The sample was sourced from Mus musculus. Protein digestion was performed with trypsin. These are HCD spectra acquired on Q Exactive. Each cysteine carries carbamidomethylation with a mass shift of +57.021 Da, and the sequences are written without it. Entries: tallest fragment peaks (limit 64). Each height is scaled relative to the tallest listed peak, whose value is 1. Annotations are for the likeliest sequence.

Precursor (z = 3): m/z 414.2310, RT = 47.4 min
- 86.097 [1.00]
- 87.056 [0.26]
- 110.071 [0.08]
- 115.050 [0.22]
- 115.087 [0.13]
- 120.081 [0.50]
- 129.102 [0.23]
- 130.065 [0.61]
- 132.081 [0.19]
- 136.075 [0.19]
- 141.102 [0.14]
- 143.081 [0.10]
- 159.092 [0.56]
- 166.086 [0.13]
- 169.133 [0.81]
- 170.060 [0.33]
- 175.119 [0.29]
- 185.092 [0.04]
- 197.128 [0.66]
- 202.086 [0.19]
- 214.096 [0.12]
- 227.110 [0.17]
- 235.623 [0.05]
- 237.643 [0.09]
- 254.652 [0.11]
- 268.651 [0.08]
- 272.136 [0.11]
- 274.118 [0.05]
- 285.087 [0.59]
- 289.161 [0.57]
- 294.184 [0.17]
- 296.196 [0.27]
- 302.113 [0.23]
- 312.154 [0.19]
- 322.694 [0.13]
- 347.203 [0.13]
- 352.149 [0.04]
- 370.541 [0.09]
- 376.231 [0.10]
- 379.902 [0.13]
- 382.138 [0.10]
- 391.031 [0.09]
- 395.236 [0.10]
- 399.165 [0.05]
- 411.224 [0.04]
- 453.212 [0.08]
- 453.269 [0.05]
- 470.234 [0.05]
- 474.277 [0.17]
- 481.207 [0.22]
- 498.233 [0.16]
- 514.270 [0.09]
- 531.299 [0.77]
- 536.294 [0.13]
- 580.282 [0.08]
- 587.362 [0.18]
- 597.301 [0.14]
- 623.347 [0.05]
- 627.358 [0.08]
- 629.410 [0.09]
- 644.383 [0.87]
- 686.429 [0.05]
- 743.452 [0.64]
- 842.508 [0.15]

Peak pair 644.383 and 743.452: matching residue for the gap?
The difference is 99.069, which corresponds to valine (V), residue mass 99.068.

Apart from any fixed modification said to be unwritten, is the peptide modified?
Yes, the following: a diglycine remnant of ubiquitin on K7.

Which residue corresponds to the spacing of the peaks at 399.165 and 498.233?
Gap: 99.068 | Match: valine (V) | Residue mass: 99.068

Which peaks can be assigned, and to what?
[(175.119, "y1"), (289.161, "y2"), (531.299, "y3"), (644.383, "y4"), (322.694, "y4^2"), (743.452, "y5"), (302.113, "b2"), (399.165, "b3"), (498.233, "b4"), (597.301, "b5"), (272.136, "y2-NH3"), (514.270, "y3-NH3"), (627.358, "y4-NH3"), (274.118, "a2"), (169.133, "internal PV-CO"), (197.128, "internal PV"), (296.196, "internal PVV"), (312.154, "internal DPV"), (411.224, "internal DPVV"), (86.097, "imm. L/I"), (87.056, "imm. N"), (159.092, "imm. W")]

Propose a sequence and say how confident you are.
WDPVVLK[+114.0429]NR
P(correct): 99%

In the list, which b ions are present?
b2, b3, b4 and b5.

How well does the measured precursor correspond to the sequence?
Referenced to the computed m/z of 414.2314, the error is -1.0 ppm.